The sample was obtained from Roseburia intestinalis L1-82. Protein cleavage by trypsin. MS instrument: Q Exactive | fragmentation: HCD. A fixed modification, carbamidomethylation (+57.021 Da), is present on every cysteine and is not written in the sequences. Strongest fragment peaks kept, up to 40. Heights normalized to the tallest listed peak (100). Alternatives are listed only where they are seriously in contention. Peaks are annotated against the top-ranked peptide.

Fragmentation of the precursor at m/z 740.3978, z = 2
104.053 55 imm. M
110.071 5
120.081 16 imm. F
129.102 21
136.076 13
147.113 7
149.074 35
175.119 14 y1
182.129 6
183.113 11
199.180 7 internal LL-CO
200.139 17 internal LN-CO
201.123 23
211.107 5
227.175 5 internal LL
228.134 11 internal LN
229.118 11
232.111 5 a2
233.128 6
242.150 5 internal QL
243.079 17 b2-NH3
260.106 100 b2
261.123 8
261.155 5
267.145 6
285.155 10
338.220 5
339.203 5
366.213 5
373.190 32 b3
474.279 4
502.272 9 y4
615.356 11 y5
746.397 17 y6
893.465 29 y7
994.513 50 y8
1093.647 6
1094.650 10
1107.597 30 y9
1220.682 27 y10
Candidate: MQLLTFMLNNVR (0.99)
Mods: none; Monoisotopic mass: 1478.7738 Da; Precursor error: +4.9 ppm; Share of listed intensity explained: 69%; Backbone bonds with an ion: 8 of 11; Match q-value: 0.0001; Residues the ladder does not order: M1-Q2, N9-V11